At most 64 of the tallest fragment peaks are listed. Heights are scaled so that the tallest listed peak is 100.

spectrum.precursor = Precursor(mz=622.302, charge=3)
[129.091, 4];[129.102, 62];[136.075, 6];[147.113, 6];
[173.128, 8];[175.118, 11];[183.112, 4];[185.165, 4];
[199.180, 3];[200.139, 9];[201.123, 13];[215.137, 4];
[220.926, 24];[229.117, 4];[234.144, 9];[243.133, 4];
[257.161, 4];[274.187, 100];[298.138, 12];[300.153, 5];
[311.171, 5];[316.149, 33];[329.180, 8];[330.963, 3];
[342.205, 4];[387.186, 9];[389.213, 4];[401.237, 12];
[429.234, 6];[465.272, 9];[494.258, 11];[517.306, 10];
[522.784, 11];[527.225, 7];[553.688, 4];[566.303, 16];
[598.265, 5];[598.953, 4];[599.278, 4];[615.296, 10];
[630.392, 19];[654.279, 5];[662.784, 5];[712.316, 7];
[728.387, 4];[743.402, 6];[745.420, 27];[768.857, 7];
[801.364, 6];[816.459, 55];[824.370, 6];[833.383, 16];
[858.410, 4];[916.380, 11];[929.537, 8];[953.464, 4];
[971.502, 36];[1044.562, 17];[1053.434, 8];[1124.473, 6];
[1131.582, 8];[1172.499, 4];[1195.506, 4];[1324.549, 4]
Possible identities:
- AKELVEAAHDFC[Carbamidomethyl]PYSK [confident, 99%]
Mods: carbamidomethylation on C12 | Molecular formula: C83H125N21O26S | Calculated monoisotopic mass: 1863.8825 Da | Protein: Organic hydroperoxide resistance reductase B (BATR1942_04270, A0ABM5LV27) | Position in protein: 109-124 | Species: Bacillus atrophaeus | Observed mass: 1863.884 Da | Order not fixed by the main ion series: A1-K2, P13-Y14
Labelled peaks: 129.102 [y1-H2O]; 136.075 [imm Y]; 147.113 [y1]; 183.112 [b2-NH3]; 200.139 [b2]; 234.144 [y2]; 300.153 [internal VEA]; 311.171 [b3-H2O]; 329.180 [b3]; 494.258 [y4]; 527.225 [y8^2+]; 598.265 [y10^2+]; 654.279 [y5]; 662.784 [y11^2+]; 712.316 [y12^2+]; 768.857 [y13^2+]; 801.364 [y6]; 824.370 [y14-H2O^2+]; 833.383 [y14^2+]; 916.380 [y7]; 1053.434 [y8]; 1124.473 [y9]; 1195.506 [y10]; 1324.549 [y11]
Further peaks fit a co-eluting peptide: LSDIADIKDVR (2+, m/z 622.85): 175.118 [y1]; 201.123 [b2]; 274.187 [y2]; 316.149 [b3]; 389.213 [y3]; 429.234 [b4]; 517.306 [y4]; 615.296 [b6]; 630.392 [y5]; 745.420 [y6]; 816.459 [y7]; 929.537 [y8]; 971.502 [b9]; 1044.562 [y9]

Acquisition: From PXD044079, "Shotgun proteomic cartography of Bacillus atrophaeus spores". Sample: Bacillus atrophaeus ATCC 9372. Conditions of this sample: strain: ATCC 9372; material: spores; extract: SDS-PAGE single band, trypsin digest. Proteins were digested with trypsin. Instrument = Q Exactive HF.